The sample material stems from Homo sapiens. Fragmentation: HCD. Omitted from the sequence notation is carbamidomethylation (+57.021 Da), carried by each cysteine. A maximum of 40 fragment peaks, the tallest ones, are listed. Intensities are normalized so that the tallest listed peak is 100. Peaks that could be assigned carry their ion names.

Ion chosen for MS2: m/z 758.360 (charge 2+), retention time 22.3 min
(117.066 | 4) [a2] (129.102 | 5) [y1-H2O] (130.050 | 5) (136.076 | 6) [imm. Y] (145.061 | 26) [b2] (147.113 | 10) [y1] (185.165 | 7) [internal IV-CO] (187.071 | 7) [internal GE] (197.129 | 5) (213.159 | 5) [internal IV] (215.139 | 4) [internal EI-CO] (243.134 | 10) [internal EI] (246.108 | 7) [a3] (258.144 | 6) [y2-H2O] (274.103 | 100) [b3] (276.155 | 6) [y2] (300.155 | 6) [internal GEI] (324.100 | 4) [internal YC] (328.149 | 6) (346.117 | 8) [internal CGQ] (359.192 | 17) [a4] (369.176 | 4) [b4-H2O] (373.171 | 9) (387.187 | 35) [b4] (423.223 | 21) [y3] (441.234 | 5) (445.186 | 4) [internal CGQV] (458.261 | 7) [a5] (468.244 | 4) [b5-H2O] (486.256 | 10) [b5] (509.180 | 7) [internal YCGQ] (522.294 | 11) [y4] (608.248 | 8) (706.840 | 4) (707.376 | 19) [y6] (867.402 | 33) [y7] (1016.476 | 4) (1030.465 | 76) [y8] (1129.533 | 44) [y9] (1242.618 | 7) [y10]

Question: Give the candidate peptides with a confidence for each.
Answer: SGEIVYCGQVFEK
Estimated probability: 0.99

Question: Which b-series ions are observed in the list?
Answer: b2, b3, b4 and b5.

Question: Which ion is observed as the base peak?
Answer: At m/z 274.103 the ion is b3, which denotes the first 3 residues (SGE), charge 1+.

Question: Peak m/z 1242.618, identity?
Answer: The signal at m/z 1242.618 is annotated y10: the last 10 residues (IVYCGQVFEK), charge 1+.

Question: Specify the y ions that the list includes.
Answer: y1, y2, y3, y4, y6, y7, y8, y9 and y10.